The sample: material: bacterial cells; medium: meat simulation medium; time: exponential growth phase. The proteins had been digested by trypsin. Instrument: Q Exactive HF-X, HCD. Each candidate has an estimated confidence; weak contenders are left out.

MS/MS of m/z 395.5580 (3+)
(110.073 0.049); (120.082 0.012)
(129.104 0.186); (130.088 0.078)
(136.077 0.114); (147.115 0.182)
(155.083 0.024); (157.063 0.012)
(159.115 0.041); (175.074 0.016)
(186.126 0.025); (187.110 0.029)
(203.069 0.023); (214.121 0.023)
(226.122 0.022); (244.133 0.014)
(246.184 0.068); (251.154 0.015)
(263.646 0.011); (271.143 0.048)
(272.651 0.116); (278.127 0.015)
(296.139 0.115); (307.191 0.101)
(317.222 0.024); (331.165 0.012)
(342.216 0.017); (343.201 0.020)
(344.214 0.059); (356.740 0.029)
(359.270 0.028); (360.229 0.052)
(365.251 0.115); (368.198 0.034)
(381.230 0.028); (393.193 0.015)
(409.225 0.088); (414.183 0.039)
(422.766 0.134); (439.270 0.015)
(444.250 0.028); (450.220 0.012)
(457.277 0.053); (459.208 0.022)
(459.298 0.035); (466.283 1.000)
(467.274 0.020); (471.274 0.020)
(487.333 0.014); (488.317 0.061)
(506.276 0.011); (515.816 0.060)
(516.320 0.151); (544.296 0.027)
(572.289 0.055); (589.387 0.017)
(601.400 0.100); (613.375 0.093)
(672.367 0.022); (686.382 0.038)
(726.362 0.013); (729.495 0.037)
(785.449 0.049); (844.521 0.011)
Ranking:
- GTHIYPGVNVK (prob. 0.99)
Modifications: none
Formula: C54H85N15O15
Matched intensity: 39%
Backbone bonds with an ion: 8 of 10
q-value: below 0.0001
Stretches of unproven order: G1-H3
Marked peaks: 147.115 y1; 246.184 y2; 360.229 y3; 459.298 y4; 516.320 y5; 613.375 y6; 307.191 y6^2+; 296.139 b3; 409.225 b4; 572.289 b5; 726.362 b7; 129.104 y1-H2O; 130.088 y1-NH3; 342.216 y3-H2O; 343.201 y3-NH3; 278.127 b3-H2O; 381.230 a4; 544.296 a5; 271.143 int. GVN; 368.198 int. PGVN; 110.073 immonium H; 136.077 immonium Y